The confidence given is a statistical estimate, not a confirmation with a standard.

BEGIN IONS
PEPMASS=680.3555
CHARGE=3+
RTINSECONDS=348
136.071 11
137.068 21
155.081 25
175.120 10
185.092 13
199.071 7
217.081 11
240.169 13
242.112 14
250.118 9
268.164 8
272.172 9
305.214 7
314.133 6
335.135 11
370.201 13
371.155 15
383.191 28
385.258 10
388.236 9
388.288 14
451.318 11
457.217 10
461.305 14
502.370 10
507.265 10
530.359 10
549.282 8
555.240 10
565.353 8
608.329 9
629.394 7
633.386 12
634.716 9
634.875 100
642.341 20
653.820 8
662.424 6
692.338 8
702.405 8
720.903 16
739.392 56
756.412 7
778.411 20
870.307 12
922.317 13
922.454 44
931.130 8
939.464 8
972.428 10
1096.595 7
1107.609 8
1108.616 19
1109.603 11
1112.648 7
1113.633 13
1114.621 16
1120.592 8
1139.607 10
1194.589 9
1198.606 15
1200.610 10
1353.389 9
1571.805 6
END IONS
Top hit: [Acetyl]-SSPGIDGDPK[TMTpro]PPC[Carbamidomethyl]LPR [0.99]
Chemical formula: C82[13C]7H144N22[15N]2O28S; Matched intensity: 42%; Order not fixed by the main ion series: S1-S2, G7-D8, P9-K10, P12-C13
Explained peaks: y8 2+ 634.875; y6 739.392; int. PGID 383.191; y11 2+ 778.411; y5 642.341; y10 2+ 720.903; b4 371.155; int. SPG 242.112; y6 2+ 370.201; b2 217.081; int. PGIDGD 555.240; y3 385.258; y1 175.120; y2 272.172; y14 3+ 608.329; int. PGI 268.164; tag ion 305.214; b2-H2O 199.071; b3 314.133

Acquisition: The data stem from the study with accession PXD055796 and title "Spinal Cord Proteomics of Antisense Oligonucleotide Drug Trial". Species: Homo sapiens. Sample details: run type: fraction series; material: spinal cord tissue; extract: high-pH reversed-phase peptide fraction; fraction: 56. The proteins were cleaved with trypsin. Tandem mass spectra were obtained on Orbitrap Astral by means of HCD fragmentation.